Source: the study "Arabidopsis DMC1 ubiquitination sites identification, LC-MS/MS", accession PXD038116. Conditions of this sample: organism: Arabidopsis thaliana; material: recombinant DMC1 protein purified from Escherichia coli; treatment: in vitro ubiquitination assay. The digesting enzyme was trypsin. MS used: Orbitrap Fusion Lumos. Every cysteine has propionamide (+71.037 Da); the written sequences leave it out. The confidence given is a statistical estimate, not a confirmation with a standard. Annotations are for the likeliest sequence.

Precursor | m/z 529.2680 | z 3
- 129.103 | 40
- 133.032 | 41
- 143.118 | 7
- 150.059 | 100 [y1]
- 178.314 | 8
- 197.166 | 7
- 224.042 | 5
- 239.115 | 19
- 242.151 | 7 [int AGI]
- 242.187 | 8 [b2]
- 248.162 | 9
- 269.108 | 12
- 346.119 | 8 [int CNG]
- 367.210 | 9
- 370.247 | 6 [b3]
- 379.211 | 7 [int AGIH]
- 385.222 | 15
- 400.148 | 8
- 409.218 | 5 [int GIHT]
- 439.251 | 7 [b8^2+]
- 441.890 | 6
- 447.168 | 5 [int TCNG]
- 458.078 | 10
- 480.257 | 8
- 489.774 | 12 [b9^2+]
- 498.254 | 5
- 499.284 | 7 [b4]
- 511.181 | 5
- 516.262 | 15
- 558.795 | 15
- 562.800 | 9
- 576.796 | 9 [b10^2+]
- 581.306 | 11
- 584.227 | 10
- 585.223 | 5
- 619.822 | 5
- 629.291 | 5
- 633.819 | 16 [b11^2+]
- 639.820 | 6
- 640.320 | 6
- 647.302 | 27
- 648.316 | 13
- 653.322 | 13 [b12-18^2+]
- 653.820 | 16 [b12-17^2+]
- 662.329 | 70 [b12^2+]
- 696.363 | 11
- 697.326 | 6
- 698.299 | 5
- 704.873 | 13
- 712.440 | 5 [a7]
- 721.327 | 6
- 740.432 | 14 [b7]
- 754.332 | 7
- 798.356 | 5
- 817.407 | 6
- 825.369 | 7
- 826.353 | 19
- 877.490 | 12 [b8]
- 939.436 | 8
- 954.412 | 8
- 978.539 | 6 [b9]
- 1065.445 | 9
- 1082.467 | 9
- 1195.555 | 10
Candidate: KLQEAGIHTCNGLM [0.99]
Modifications: only the fixed ones
Formula: C66H112N20O21S2
Error: +4.4 ppm
Intensity explained: 41%
Bonds covered: 10 of 13
Peptide ends: one end was not made by the enzyme
Order not fixed by the main ion series: K1-L2, A5-I7